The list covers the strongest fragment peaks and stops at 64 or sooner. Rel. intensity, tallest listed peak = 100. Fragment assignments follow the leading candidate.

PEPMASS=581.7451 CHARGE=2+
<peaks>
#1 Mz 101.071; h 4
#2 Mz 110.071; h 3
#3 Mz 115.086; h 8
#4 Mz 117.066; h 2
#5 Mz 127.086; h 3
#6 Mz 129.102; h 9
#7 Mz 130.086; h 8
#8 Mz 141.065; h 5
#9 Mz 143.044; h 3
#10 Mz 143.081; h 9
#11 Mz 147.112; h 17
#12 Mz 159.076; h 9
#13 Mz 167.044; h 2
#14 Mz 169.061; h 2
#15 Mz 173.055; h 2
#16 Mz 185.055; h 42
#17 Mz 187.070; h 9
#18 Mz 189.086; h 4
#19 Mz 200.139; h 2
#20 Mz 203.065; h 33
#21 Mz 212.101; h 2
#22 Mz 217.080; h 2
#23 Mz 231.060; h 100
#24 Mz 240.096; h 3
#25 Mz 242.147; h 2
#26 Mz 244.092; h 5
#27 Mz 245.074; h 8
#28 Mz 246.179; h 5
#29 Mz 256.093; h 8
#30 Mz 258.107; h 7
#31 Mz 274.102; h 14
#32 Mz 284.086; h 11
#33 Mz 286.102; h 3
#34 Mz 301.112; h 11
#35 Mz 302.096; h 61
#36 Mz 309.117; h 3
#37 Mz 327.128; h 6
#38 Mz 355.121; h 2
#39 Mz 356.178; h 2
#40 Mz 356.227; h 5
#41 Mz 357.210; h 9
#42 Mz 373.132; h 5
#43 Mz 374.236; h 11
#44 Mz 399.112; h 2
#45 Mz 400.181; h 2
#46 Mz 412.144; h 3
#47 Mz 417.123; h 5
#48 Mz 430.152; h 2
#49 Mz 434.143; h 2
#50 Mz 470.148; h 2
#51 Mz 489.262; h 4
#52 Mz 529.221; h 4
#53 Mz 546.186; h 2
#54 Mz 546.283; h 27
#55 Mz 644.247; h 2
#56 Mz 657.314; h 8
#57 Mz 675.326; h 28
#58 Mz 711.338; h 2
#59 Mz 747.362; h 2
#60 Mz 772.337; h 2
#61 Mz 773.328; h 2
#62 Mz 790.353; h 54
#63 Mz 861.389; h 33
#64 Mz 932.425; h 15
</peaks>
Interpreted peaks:
147.112	y1
246.179	y2
374.236	y3
489.262	y4
546.283	y5
675.326	y6
790.353	y7
861.389	y8
932.425	y9
231.060	b2
302.096	b3
373.132	b4
129.102	y1-H2O
130.086	y1-NH3
356.227	y3-H2O
357.210	y3-NH3
657.314	y6-H2O
772.337	y7-H2O
773.328	y7-NH3
284.086	b3-H2O
355.121	b4-H2O
470.148	b5-H2O
203.065	a2
274.102	a3
115.086	internal AA-CO
143.081	internal AA
159.076	internal DA-CO
173.055	internal GD
187.070	internal DA
217.080	internal DE-CO
244.092	internal DQ
245.074	internal DE
258.107	internal DAA
301.112	internal GDQ
400.181	internal GDQV
417.123	internal DEGD
430.152	internal EGDQ
101.071	immonium Q
Putative IDs:
#1 DDAADEGDQVK, 0.99
Elemental formula: C45H71N13O23 | Calculated mass: 1161.4786 Da | Intensity explained: 83% | Bonds covered: 9 of 10 | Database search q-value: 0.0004 | Neutral mass: 1161.476 Da

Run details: Digestion was done with trypsin. These spectra were measured on Q Exactive. Peaks come from MaxQuant's processed lists, in which most multiply charged fragments are given as 1+.